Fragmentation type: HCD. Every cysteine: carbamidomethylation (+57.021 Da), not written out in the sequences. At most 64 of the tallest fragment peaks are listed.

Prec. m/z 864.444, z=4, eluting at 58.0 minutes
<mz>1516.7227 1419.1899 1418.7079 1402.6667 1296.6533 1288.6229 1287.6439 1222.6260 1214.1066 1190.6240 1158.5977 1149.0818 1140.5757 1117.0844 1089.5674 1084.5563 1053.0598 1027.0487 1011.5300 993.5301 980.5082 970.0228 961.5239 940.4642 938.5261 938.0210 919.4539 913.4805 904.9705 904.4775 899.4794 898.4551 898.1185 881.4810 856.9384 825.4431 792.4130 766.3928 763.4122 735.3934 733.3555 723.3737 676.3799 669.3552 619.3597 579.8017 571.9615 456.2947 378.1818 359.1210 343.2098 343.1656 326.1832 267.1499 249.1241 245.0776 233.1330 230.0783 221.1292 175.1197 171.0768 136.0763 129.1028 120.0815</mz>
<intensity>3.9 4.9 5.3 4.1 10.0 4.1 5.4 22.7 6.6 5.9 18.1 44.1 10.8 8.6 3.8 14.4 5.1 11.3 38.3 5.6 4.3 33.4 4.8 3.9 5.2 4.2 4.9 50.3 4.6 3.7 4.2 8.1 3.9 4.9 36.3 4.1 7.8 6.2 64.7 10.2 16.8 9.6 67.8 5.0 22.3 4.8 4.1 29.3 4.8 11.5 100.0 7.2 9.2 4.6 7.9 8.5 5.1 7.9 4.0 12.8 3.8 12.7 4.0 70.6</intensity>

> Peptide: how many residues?
Residue count: 30.

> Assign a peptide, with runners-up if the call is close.
KM(ox)LQTDPTARPTINELLNDEFFTSGYIPAR, probability 0.99

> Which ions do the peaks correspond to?
120.0815 (F immonium), 136.0763 (Y immonium), 175.1197 (y1), 221.1292 (int. FT-CO), 230.0783 (int. ND), 245.0776 (int. DE), 249.1241 (int. FT), 326.1832 (y3-NH3), 343.2098 (y3), 359.1210 (int. NDE), 456.2947 (y4), 579.8017 (b10^2), 619.3597 (y5), 669.3552 (b6-CH4SO), 676.3799 (y6), 723.3737 (b19^3), 733.3555 (b6), 735.3934 (b13^2), 763.4122 (y7), 766.3928 (b20^3), 792.4130 (b14^2), 856.9384 (b15^2), 898.1185 (b23^3), 898.4551 (b23^3 isotope), 904.4775 (b16-H2O^2), 904.9705 (b16-NH3^2), 913.4805 (b16^2), 970.0228 (b17^2), 1011.5300 (y9), 1027.0487 (b18^2), 1084.5563 (b19^2), 1149.0818 (b20^2), 1158.5977 (b10), 1214.1066 (b21-NH3^2), 1287.6439 (y11), 1402.6667 (y12), 1418.7079 (b25^2), 1516.7227 (y13)

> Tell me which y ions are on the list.
y1, y3, y4, y5, y6, y7, y9, y11, y12 and y13.

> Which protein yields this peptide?
Serine/threonine-protein kinase PLK1 (PLK1, P53350), residues 284 to 313.

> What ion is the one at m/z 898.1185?
At m/z 898.1185: b23^3, corresponding to the first 23 residues (KMLQTDPTARPTINELLNDEFFT), charge 3+.

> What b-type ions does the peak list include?
b6, b10, b13, b14, b15, b16, b17, b18, b19, b20, b23 and b25.